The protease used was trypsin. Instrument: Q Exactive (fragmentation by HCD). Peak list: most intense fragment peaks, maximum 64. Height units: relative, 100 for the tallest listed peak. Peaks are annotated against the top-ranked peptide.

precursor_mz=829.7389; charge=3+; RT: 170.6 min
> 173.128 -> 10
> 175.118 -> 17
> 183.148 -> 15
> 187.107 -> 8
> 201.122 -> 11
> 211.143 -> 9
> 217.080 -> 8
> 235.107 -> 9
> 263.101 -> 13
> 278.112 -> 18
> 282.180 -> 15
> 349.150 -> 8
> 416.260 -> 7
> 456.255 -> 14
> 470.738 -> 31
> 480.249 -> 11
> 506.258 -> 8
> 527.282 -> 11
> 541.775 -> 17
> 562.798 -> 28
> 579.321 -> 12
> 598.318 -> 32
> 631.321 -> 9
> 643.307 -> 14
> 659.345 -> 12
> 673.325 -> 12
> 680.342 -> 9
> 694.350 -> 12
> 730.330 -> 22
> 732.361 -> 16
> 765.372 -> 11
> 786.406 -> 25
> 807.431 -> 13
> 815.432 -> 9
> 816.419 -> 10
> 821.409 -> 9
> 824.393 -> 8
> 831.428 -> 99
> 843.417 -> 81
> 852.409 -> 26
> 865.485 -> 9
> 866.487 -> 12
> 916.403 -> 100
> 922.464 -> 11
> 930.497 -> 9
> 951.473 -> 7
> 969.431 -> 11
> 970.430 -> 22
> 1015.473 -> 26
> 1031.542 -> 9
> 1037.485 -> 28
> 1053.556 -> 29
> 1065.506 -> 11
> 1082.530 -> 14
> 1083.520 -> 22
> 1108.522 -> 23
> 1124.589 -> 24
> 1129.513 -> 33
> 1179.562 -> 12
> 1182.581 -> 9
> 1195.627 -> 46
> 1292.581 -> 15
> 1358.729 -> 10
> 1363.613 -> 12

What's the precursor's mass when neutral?
2486.195 Da = 3 × (m/z − 1.00728).

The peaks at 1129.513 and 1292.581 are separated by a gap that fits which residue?
Here the gap is 163.068, a match for tyrosine (Y) with its residue mass of 163.063.

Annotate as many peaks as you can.
183.15 internal LP-CO
187.11 internal VS
211.14 internal LP
217.08 internal ES
235.11 internal AY
278.11 internal YN
282.18 internal PIA
349.15 internal AYN
470.74 b8++
480.25 y4+
527.28 b9++
562.80 b10++
598.32 b11++
643.31 y5+
730.33 b6+
765.37 y14-H2O++
786.41 b14++
821.41 b15-NH3++
843.42 b7+
852.41 y8-CH4SO+
916.40 y8+
922.46 b8-H2O+
951.47 y9-CH4SO+
1015.47 y9+
1053.56 b9+
1124.59 b10+
1129.51 y10+
1195.63 b11+
1292.58 y11+
1363.61 y12+

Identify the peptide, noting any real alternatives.
LRN(+0.98)ESELPIAAYNVSGEYSM(+15.99)VK
How sure: very likely

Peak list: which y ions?
y4, y5, y8, y9, y10, y11 and y12.

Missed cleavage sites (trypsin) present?
No cut occurred after R2, so the count is 1.

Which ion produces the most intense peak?
The identity of the m/z 916.403 peak is y8+: the last 8 residues (SGEYSMVK), charge 1+.

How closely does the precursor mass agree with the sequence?
The error is -2.0 ppm relative to the theoretical m/z of 829.7406.